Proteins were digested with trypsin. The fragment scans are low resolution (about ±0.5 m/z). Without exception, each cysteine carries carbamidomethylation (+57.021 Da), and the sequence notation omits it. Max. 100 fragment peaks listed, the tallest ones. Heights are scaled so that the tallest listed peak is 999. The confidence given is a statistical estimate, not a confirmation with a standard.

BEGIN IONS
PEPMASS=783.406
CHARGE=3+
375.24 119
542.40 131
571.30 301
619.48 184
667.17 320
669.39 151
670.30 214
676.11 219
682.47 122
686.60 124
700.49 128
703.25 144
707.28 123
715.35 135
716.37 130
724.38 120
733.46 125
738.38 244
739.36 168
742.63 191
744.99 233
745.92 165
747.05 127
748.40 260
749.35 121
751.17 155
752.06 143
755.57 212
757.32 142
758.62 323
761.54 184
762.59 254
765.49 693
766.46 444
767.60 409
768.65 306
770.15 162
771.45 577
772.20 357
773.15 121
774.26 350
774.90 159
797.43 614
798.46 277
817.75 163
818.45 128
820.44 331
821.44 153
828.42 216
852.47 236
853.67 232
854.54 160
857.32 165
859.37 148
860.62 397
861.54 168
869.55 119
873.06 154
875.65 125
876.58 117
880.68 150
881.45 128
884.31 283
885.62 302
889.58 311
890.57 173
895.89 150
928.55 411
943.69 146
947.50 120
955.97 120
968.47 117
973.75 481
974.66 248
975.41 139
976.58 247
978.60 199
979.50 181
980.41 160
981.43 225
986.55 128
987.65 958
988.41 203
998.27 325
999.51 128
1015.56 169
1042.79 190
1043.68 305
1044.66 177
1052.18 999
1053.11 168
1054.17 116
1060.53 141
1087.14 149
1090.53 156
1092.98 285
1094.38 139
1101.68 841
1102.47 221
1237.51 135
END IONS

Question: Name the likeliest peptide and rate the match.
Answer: {"KIDTDAALFDFLNSPEPVEVK": 0.99}

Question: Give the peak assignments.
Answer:
ion	m/z
b19++	1052.18
b18++	987.65
b20++	1101.68
y7	797.43
y9	998.27
b16++	889.58
y5	571.30
y8	884.31
y7 isotope	798.46
b12++	676.11
b8	828.42
b11++	619.48
b10	1090.53
b9	975.41
b7	715.35
b11	1237.51
y6	700.49
y3	375.24

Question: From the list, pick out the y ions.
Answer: y3, y5, y6, y7, y8 and y9.

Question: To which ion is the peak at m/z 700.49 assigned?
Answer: m/z 700.49 corresponds to y6, i.e. the last 6 residues (EPVEVK), charge 1+.